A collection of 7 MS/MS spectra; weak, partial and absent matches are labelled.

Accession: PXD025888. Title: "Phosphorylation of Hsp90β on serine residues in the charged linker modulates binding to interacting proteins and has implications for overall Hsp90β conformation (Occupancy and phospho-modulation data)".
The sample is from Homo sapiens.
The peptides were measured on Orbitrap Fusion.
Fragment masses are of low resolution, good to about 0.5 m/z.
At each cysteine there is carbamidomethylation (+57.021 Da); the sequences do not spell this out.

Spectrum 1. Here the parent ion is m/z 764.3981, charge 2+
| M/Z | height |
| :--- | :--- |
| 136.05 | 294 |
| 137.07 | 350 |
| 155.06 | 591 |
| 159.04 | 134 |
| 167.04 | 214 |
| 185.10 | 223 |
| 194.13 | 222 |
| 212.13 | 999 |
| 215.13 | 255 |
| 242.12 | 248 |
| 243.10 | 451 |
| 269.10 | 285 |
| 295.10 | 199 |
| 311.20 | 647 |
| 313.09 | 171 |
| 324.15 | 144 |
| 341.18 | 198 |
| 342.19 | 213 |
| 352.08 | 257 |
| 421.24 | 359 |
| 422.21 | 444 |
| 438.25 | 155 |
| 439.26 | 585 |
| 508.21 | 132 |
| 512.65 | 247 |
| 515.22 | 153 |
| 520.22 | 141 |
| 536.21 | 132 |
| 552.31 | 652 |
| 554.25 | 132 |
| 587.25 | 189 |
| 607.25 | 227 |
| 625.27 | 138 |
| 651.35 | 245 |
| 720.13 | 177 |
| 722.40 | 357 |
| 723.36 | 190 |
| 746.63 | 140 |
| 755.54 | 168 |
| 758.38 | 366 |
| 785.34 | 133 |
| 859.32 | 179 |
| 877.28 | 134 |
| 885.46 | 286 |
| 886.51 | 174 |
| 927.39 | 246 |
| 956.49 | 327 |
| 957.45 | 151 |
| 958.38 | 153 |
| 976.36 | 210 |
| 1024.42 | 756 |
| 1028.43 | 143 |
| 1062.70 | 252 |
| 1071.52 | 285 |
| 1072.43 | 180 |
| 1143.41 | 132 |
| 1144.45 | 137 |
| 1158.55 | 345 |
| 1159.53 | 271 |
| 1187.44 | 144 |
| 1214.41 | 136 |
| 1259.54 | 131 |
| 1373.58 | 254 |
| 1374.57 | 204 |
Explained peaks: Imm-Y 136.05, y_1-H2O or b_2-H2O 137.07, y_1 or b_2 155.06, b_3-H2O or y_2-H2O 194.13, y_2 212.13, b_4 269.10, y_3 311.20, a_5 342.19, b_5-H2O 352.08, y_4-H2O 421.24, y_4-NH3 422.21, y_4 439.26, y_10++ 536.21, y_5 552.31, b_7-H2O 554.25, b_8-H2O 625.27, y_6 651.35, y_7 722.40, y_7 iso1 723.36, prec-H2O++ 755.54, b_10-H2O 859.32, b_10 877.28, y_8 885.46, y_8 iso1 886.51, y_9 956.49, y_9 iso1 957.45, b_11-H2O 958.38, b_11 976.36, y_10 1071.52, y_10 iso1 1072.43, y_11 1158.55, y_11 iso1 1159.53, y_12 1259.54, b_15 or y_14 1373.58
Match: GPGGTSDAYAVIQVGK[+8.0142] (99%)

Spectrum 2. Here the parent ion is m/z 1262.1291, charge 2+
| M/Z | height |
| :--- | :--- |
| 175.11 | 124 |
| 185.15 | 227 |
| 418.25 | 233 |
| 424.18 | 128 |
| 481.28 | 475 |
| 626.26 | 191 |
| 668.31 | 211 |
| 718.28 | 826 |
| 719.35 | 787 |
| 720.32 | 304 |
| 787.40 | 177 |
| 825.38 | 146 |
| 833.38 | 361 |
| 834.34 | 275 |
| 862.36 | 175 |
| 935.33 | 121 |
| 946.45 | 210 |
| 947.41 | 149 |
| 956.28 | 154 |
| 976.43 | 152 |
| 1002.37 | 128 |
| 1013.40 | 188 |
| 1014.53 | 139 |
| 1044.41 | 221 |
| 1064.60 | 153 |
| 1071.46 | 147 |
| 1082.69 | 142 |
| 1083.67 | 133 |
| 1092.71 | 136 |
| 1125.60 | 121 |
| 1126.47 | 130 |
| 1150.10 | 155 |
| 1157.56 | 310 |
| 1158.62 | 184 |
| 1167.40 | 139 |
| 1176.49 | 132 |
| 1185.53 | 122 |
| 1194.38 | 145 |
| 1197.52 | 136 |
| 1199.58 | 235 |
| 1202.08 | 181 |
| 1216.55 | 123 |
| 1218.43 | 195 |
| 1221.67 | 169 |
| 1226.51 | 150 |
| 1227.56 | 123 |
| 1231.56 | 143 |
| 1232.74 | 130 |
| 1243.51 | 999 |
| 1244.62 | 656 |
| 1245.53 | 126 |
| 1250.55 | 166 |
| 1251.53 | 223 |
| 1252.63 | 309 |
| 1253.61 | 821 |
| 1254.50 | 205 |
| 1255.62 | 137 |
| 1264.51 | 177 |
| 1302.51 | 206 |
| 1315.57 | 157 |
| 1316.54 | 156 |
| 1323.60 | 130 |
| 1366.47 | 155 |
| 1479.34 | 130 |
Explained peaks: no ion series assigned
Match: no peptide assigned

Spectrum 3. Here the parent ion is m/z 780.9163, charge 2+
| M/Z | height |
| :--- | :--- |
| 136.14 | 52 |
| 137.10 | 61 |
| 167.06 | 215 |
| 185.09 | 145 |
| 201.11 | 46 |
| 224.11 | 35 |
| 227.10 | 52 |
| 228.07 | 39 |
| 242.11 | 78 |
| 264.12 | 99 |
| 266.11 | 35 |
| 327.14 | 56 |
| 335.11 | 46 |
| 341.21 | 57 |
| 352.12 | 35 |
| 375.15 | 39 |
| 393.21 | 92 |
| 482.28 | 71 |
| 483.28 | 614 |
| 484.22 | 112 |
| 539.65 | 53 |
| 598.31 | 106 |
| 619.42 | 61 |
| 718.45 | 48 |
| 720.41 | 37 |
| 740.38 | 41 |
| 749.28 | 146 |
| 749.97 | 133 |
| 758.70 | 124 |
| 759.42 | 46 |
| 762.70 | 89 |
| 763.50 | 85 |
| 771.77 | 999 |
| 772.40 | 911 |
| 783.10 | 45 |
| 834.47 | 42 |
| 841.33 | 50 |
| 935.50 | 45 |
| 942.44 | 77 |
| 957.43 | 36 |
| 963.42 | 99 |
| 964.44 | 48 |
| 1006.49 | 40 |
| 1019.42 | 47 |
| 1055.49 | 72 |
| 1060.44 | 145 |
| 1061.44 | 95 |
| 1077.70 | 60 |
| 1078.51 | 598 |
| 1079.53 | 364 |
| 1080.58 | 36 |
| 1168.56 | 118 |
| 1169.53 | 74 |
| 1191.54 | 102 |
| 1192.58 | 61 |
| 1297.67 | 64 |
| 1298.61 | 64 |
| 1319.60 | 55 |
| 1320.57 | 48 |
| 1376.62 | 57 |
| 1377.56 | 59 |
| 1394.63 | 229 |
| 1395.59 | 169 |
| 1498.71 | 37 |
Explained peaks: y_1-H2O 167.06, y_1 185.09, y_2-H2O 224.11, y_2 242.11, b_2 264.12, y_3-H2O 352.12, b_3-H2O 375.15, b_3 393.21, y_4 483.28, y_4 iso1 484.22, y_5 598.31, b_5 619.42, b_6 720.41, prec-H2O++ 771.77, b_7 834.47, y_7 841.33, a_8 935.50, y_8 942.44, b_8 963.42, b_8 iso1 964.44, y_9 1055.49, b_9-H2O 1060.44, b_9 1078.51, b_9 iso1 1079.53, y_10 1168.56, y_10 iso1 1169.53, b_10 1191.54, b_10 iso1 1192.58, y_11 1297.67, y_11 iso1 1298.61, b_11 1319.60, b_11 iso1 1320.57, y_12-NH3 1377.56, y_12 1394.63, y_12 iso1 1395.59
Match: R[+10.0083]PELLTNEDLQGR[+10.0083] (99%)

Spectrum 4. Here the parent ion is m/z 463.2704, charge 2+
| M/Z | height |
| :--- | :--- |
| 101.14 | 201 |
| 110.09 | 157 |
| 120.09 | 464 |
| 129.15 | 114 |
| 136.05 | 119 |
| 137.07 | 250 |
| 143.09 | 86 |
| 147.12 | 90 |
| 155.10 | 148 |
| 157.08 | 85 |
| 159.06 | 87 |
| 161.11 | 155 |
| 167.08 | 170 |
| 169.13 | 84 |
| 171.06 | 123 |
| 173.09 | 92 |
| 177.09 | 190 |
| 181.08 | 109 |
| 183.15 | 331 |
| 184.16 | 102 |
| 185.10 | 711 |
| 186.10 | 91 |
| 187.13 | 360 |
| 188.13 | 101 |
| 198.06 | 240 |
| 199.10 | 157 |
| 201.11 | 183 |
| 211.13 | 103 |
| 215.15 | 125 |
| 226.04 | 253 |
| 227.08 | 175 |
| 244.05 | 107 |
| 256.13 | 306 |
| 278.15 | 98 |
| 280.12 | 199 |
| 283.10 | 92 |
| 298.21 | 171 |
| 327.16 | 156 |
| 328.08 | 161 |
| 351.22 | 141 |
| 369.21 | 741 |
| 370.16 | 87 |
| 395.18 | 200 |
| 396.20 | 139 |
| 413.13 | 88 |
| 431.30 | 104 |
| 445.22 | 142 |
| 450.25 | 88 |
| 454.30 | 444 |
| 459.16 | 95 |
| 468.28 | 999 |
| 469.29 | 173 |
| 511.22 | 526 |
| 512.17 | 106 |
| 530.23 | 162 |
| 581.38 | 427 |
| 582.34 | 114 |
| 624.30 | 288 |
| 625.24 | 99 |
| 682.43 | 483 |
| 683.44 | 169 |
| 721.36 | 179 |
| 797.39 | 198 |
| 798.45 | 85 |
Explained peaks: a_1 101.14, y_1-H2O 167.08, y_1 185.10, b_2-H2O 226.04, b_2 244.05, y_2 298.21, b_3-H2O 327.16, b_3-NH3 328.08, y_3-H2O 351.22, y_3 369.21, y_3 iso1 370.16, prec-H2O++ 454.30, y_4 468.28, y_4 iso1 469.29, y_5 581.38, y_5 iso1 582.34, y_6 682.43, y_6 iso1 683.44, y_7 797.39, y_7 iso1 798.45
Match: QDTLVALR[+10.0083] (99%)

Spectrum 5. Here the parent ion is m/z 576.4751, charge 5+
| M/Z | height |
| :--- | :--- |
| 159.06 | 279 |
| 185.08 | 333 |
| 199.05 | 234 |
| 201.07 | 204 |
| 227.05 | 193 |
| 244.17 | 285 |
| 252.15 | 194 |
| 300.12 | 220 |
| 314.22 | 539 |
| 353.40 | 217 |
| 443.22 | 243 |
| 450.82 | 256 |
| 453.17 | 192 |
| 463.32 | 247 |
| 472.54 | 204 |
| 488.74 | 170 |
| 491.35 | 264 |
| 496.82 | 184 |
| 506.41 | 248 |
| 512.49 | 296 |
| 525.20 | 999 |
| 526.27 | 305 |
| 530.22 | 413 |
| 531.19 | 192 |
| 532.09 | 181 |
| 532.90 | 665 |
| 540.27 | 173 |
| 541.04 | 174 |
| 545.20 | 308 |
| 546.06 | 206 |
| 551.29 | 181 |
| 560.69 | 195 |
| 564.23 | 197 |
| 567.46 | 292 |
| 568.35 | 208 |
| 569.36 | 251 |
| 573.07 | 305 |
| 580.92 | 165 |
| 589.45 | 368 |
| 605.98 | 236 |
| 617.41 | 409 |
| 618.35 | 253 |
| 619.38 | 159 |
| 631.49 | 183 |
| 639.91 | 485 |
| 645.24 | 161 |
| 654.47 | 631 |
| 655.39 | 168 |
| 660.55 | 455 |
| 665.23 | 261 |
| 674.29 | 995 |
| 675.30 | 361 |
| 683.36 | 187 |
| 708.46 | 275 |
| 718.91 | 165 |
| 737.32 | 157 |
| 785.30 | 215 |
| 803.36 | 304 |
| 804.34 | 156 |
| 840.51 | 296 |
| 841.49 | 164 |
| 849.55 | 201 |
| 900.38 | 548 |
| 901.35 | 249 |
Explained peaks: a_2 159.06, y_1 185.08, b_3 244.17, y_2 314.22, y_3 443.22, y_8++ 450.82, b_5 525.20, b_5 iso1 526.27, y_4 530.22, y_4 iso1 531.19, b_9++ 532.90, prec-H2O^5 573.07, b_10++ 589.45, y_15+++ or b_15+++ 605.98, y_5 617.41, b_11++ 639.91, b_16+++ 660.55, y_6 674.29, y_6 iso1 675.30, b_12++ 708.46, y_7-H2O 785.30, y_7 803.36, y_7 iso1 804.34, b_14++ 840.51, y_8 900.38, y_8 iso1 901.35
Match: SVGR[+10.0083]DER[+10.0083]EDITHTYK[+8.0142]YPEGSSEER[+10.0083] (99%)

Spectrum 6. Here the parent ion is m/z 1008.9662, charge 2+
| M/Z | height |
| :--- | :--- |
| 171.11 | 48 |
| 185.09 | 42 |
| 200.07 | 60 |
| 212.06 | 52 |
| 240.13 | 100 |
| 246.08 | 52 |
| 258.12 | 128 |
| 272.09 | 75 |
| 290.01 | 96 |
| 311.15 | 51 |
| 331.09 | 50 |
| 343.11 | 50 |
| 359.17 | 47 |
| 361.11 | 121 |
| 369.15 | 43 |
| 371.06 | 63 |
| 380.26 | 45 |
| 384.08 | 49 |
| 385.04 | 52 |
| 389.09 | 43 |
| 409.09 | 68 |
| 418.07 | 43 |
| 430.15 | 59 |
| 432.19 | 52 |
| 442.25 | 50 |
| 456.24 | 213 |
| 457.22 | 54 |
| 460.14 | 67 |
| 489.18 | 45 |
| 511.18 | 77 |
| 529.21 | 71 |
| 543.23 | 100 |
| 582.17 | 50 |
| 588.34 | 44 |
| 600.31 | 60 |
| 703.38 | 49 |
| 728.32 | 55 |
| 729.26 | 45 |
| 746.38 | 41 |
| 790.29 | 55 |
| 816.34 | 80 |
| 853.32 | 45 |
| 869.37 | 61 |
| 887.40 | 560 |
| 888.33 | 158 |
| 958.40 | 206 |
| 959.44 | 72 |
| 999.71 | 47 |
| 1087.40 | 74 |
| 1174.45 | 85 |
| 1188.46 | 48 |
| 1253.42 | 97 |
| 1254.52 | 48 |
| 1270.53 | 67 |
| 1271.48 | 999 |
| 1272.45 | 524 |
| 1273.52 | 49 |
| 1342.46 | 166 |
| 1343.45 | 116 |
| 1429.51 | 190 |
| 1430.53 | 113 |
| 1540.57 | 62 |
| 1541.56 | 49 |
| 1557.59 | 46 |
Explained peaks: b_2 171.11, y_2 212.06, b_3-H2O 240.13, b_3 258.12, y_3 359.17, a_4 361.11, b_4-H2O 371.06, b_4 389.09, a_5 432.19, b_5-H2O 442.25, y_4 456.24, y_4 iso1 457.22, b_5 460.14, y_5 543.23, b_6 588.34, y_6 703.38, b_8-H2O 728.32, b_8 746.38, y_7 790.29, y_8-H2O 869.37, y_8 887.40, y_8 iso1 888.33, y_9 958.40, y_10 1087.40, y_11 1174.45, y_12-H2O 1253.42, y_12 1271.48, y_12 iso1 1272.45, y_13 1342.46, y_13 iso1 1343.45, y_14 1429.51, y_14 iso1 1430.53, y_15-NH3 1540.57, y_15-NH3 iso1 1541.56, y_15 1557.59
Match: VASMAQSAPSEAPSCSPFGK[+8.0142] (99%)

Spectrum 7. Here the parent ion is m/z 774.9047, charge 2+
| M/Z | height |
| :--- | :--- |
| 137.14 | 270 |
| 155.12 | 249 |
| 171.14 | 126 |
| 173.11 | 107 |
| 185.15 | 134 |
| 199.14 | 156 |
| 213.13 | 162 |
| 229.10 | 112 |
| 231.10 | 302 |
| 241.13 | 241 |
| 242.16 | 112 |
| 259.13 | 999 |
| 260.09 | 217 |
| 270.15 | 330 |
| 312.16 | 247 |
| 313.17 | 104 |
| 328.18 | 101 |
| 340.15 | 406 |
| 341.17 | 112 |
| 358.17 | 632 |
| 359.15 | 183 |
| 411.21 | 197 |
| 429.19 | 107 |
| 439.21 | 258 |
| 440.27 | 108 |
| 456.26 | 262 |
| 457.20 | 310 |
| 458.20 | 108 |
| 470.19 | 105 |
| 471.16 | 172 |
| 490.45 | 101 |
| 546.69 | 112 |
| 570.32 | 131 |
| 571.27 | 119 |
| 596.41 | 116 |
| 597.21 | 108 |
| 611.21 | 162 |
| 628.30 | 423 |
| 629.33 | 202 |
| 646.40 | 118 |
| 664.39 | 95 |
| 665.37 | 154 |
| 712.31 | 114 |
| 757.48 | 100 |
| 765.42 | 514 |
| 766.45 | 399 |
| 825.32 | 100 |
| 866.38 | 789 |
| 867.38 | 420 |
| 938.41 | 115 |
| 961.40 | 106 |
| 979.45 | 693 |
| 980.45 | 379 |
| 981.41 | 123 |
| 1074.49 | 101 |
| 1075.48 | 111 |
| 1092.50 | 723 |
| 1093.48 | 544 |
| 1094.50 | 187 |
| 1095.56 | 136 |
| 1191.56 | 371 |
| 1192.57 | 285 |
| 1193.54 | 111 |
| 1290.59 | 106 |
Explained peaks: y_1-H2O 137.14, y_1 155.12, a_2 231.10, b_2-H2O 241.13, b_2 259.13, y_2 270.15, b_3-H2O 340.15, b_3 358.17, b_3 iso1 359.15, a_4 429.19, b_4-H2O or y_4-NH3 439.21, y_4 456.26, b_4 457.20, b_4 iso1 458.20, y_9++ 490.45, b_5 570.32, y_5 571.27, y_11++ 596.41, y_6 628.30, y_6 iso1 629.33, b_6-H2O 665.37, y_7 765.42, y_8 866.38, y_8 iso1 867.38, y_9 979.45, y_9 iso1 980.45, b_10-H2O or y_10-NH3 1075.48, y_10 1092.50, y_11 1191.56, y_11 iso1 1192.57, y_12 1290.59
Match: EEVVLLTHGDSVDK[+8.0142] (99%)